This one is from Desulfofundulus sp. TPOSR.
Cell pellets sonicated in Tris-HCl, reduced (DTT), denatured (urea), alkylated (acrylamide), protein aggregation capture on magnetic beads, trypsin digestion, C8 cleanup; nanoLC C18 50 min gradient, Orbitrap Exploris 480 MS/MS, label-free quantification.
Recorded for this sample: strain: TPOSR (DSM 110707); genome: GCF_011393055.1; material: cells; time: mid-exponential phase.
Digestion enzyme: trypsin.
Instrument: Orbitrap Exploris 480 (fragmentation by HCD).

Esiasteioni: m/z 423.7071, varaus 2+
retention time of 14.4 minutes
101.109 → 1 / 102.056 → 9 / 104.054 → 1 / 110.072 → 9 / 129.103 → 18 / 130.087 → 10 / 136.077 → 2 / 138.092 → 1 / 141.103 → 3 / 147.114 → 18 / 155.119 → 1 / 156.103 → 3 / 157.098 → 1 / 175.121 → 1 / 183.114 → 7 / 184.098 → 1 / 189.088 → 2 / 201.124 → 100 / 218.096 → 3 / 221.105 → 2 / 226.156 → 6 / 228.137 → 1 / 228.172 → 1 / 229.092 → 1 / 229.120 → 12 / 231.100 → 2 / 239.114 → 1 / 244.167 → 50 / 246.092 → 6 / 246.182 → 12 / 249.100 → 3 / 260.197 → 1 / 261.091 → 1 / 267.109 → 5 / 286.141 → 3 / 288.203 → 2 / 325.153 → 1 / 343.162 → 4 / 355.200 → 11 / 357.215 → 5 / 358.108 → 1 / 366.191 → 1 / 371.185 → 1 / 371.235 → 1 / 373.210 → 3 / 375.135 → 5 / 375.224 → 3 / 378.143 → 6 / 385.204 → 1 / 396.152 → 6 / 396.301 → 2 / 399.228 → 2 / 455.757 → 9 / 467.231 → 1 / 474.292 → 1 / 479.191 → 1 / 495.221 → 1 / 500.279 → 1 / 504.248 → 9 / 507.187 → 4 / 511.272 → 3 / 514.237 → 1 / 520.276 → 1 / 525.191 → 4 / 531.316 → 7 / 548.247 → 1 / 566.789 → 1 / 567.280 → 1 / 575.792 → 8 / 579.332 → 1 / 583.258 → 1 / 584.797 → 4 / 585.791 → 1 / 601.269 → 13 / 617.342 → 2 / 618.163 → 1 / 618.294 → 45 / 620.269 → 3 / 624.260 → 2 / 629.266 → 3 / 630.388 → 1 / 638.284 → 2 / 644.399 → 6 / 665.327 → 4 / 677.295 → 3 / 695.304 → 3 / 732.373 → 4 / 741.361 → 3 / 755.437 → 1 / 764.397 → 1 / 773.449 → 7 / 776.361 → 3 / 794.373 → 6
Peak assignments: 147.11 = y1 +K; 244.17 = y2 +P; 373.21 = y3 +E; 504.25 = y4 +M; 618.29 = y5 +N; 366.19 = y6²⁺ +L; 229.12 = b2 +DL; 343.16 = b3 +N; 129.10 = y1-H2O; 130.09 = y1-NH3; 226.16 = y2-H2O; 355.20 = y3-H2O; 601.27 = y5-NH3; 325.15 = b3-H2O; 201.12 = a2; 218.10 = int NM-CO; 228.14 = int LN; 246.09 = int NM; 261.09 = int ME; 375.14 = int NME; 101.11 = Imm-K; 102.06 = Imm-E; 104.05 = Imm-M
Candidate peptides:
1. DLNMEPK	99%
Modified residues: none; Theoretical neutral mass: 845.3953 Da; Explained intensity: 62%; Protein: Quinone-modifying oxidoreductase subunit QmoA (SAMN02745219_03059, A0A1M6L541); Specificity: one end was not made by the enzyme; Residues whose order the peaks leave open: none